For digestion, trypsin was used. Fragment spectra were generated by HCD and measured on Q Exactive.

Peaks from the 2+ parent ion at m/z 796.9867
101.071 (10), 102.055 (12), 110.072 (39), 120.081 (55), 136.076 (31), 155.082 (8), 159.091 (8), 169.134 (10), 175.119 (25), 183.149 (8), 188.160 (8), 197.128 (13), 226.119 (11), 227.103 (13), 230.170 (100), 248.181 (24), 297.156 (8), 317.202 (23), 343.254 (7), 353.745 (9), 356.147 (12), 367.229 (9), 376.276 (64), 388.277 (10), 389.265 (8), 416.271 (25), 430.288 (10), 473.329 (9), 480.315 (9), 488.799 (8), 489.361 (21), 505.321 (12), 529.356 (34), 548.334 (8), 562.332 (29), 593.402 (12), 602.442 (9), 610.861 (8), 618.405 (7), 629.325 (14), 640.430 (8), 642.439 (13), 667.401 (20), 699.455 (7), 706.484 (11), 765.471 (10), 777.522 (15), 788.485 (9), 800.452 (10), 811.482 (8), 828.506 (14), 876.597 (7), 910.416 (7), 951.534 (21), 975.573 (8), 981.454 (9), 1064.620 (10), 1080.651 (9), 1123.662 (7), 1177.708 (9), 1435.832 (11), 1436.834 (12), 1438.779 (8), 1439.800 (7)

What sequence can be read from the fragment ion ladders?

Precursor record: m/z 796.9867 | charge 2+ | neutral mass 1591.959 Da.

y series (read from the C-terminus; start 19.018, water plus a proton):
y1 376.276: +357.258 = K(+229.16)
y2 505.321: +129.045 = E
y3 618.405: +113.084 = L/I
y4 765.471: +147.066 = F
y ion 951.534: +186.063 = possibly W, or A + D, or E + G
y ion 1064.620: +113.086 = L/I
y ion 1177.708: +113.088 = L/I
Delta (MH+ - last y): 415.26 = possibly W, or S + V, after taking off the terminal +229.16

b series, read from the N-terminus, starting from a proton (1.007):
b1 317.202: +316.195 = S with the terminal +229.16
b2 416.271: +99.069 = V
b3 529.356: +113.085 = L/I
b4 642.439: +113.083 = L/I
b5 699.455: +57.016 = G
b6 828.506: +129.051 = E
b7 975.573: +147.067 = F
Subtract the last b ion from the whole peptide (MH+, less water): 599.38 = residues left unassigned

Record: peptide [TMT6plex]-SVLIGEFLEK[TMT6plex], matched; mass 1591.959 Da, calculated. The ladders do not distinguish L from I.

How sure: 99%
Peak annotations: imm E = 102.055, imm F = 120.081, tag ion = 230.170, b1 = 317.202, y1 = 376.276, a2 = 388.277, b2 = 416.271, y2 = 505.321, b3 = 529.356, y3 = 618.405, b4 = 642.439, b5 = 699.455, y4 = 765.471, b6 = 828.506, y6 = 951.534, b7 = 975.573, y7 = 1064.620, y8 = 1177.708
Looks chimeric with: [TMT6plex]-HILLAVANDEELNQLLK[TMT6plex], charge 3, m/z 797.81; its peaks: b2 = 480.315, y2 = 489.361, b3 = 593.402, y3 = 602.442, b4 = 706.484, b5 = 777.522